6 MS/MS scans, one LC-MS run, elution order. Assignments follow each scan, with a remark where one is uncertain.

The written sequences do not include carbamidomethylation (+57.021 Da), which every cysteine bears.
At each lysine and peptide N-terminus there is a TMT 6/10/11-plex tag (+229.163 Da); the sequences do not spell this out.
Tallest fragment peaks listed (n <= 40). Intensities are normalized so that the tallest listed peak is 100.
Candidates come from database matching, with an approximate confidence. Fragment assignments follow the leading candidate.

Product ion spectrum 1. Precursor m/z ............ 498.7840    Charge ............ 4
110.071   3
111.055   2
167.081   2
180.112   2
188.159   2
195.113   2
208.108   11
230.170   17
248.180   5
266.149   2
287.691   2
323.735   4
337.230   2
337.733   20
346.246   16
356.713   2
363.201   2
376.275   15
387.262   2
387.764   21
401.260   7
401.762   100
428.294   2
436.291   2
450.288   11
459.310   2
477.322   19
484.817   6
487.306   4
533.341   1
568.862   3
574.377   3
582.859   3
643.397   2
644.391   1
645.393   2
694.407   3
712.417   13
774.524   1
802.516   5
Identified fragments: 376.275 y1; 477.322 y2; 574.377 y3; 287.691 y3++; 337.733 b2++; 802.516 b3; 401.762 b3++; 450.288 b4++; 582.859 b7++; 459.310 y2-H2O; 643.397 y4-H3PO4; 774.524 a3; 195.113 internal-PP; 266.149 internal-PPA; 363.201 internal-PPPA; 230.170 cleaved tag
Plausible peptides:
  SKQPPPASS(ph)PTK (highly likely)
  SKQPPPAS(ph)SPTK (less likely)
Precursor mass error: +0.4 ppm
Protein's organism: Homo sapiens

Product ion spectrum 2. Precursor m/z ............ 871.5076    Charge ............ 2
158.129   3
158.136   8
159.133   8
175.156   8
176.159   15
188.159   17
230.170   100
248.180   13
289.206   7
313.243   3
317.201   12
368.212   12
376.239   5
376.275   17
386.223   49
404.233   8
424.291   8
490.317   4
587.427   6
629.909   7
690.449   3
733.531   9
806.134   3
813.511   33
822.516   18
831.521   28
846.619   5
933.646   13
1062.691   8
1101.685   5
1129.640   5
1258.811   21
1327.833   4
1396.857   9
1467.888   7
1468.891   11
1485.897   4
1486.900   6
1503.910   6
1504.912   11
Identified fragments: 376.275 y1; 733.531 y2; 846.619 y3; 933.646 y4; 1062.691 y5; 1258.811 y7; 629.909 y7++; 317.201 b1; 1327.833 y8-H3PO4; 386.223 b2-H3PO4; 289.206 a1; 822.516 prec-H3PO4++; 230.170 cleaved tag
Plausible peptides:
  SS(ph)PVESLKK (almost certain)
Precursor mass error: +0.6 ppm
Protein's organism: Homo sapiens

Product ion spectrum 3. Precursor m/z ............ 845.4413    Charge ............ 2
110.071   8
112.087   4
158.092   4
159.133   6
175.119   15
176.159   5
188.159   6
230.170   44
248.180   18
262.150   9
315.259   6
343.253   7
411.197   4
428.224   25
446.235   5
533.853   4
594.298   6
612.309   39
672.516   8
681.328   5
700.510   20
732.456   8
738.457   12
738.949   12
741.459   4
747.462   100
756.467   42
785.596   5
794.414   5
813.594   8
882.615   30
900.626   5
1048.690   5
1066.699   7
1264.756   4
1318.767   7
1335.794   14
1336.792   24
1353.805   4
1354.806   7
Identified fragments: 175.119 y1; 262.150 y2; 343.253 b1; 700.510 b2; 813.594 b3; 158.092 y1-NH3; 428.224 y4-H3PO4; 612.309 y6-H3PO4; 882.615 b4-H3PO4; 1066.699 b6-H3PO4; 533.853 b6-H3PO4++; 315.259 a1; 672.516 a2; 785.596 a3; 112.087 Imm-R-NH3; 230.170 cleaved tag
Plausible peptides:
  LKLS(ph)PSPS(ph)SR (about even)
  LKLSPS(ph)PS(ph)SR (less likely)
  LKLS(ph)PS(ph)PSSR (less likely)

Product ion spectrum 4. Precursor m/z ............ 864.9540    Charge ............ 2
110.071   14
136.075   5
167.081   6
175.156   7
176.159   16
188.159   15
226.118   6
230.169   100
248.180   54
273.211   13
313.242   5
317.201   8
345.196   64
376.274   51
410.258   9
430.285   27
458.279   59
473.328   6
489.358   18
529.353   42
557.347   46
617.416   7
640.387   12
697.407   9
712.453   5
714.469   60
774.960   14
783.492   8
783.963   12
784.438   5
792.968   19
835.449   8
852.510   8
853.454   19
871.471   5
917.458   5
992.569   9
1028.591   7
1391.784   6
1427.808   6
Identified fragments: 376.274 y1; 489.358 y2; 617.416 y3; 714.469 y4; 345.196 b1; 458.279 b2; 557.347 b3; 783.492 y5-H3PO4; 640.387 b4-CH4SO; 697.407 b5-CH4SO; 784.438 b6-CH4SO; 917.458 b7-H3PO4; 317.201 a1; 430.285 a2; 529.353 a3; 226.118 internal-PQ; 230.169 cleaved tag
Plausible peptides:
  DLVM(ox)GSS(ph)PQLK (highly likely)
  DLVM(ox)GS(ph)SPQLK (less likely)
Precursor mass error: -0.0 ppm
Protein's organism: Homo sapiens

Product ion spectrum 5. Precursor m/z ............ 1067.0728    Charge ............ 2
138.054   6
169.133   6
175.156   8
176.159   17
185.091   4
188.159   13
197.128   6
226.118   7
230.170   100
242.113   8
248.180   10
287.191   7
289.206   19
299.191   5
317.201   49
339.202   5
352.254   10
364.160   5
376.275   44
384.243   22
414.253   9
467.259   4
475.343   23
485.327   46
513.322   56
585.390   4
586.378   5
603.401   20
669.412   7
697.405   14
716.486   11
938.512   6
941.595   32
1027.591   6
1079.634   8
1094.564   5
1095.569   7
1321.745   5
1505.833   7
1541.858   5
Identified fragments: 376.275 y1; 475.343 y2; 603.401 y3; 716.486 y4; 941.595 y6; 317.201 b1; 414.253 b2; 513.322 b3; 697.405 b5; 938.512 b8; 585.390 y3-H2O; 586.378 y3-NH3; 1094.564 b10-H3PO4; 289.206 a1; 485.327 a3; 669.412 a5; 169.133 internal-PV-CO; 185.091 internal-PS; 197.128 internal-PV; 226.118 internal-PQ; 242.113 internal-SPG; 339.202 internal-PQL; 467.259 internal-PQLQ; 230.170 cleaved tag
Plausible peptides:
  SPVPSPGSSS(ph)PQLQVK (more likely than not)
  SPVPSPGSS(ph)SPQLQVK (less likely)
Protein's organism: Homo sapiens

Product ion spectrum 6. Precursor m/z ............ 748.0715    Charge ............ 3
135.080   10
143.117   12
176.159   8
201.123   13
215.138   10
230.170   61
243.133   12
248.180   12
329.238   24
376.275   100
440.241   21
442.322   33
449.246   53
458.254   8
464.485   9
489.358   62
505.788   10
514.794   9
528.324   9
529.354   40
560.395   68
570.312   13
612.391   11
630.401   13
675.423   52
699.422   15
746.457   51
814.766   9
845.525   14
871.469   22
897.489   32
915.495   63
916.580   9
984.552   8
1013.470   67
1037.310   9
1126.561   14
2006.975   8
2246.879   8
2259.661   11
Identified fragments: 376.275 y1; 489.358 y2; 560.395 y3; 675.423 y4; 746.457 y5; 845.525 y6; 329.238 b1; 442.322 b2; 529.354 b3; 630.401 b4; 1013.470 b7; 1126.561 b8; 612.391 b4-H2O; 699.422 b5-H3PO4; 915.495 b7-H3PO4; 201.123 internal-LS; 215.138 internal-LE-CO; 243.133 internal-LE; 230.170 cleaved tag
Plausible peptides:
  VLSTS(ph)TDLEAAVADALK (more likely than not)
  VLSTST(ph)DLEAAVADALK (less likely)
Protein's organism: Homo sapiens

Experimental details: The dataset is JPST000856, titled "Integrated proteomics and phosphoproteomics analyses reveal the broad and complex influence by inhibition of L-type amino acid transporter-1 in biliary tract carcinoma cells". Sample: Homo sapiens. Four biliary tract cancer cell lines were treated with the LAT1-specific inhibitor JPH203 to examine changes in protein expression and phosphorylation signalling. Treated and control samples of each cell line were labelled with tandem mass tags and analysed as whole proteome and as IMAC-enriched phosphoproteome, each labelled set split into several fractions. Enzyme used for proteolysis: trypsin. The mass spectrometer was Q Exactive.